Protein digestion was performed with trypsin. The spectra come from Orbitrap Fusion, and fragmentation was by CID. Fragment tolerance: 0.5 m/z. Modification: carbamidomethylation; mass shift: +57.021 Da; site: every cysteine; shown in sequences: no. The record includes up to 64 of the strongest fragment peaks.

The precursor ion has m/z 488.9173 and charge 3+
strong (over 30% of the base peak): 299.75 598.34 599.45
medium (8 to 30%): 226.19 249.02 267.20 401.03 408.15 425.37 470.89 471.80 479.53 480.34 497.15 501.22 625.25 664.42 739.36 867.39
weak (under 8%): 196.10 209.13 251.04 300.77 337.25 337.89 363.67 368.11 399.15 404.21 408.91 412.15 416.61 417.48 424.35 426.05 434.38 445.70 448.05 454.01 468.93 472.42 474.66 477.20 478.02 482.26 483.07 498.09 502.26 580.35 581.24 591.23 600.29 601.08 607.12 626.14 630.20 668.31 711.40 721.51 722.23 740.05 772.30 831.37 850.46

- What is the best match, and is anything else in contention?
  HETEQNKPPAASR (99%)

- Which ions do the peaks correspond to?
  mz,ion
249.02,b4 2+ or b2-H2O
267.20,b2
299.75,y6 2+
363.67,y7 2+
368.11,b3
404.21,y4
425.37,b7-H2O 2+
497.15,b4
498.09,b4 13C
501.22,y5
502.26,y5 13C
598.34,y6
599.45,y6 13C
625.25,b5
626.14,b5 13C
664.42,y12 2+
739.36,b6
867.39,b7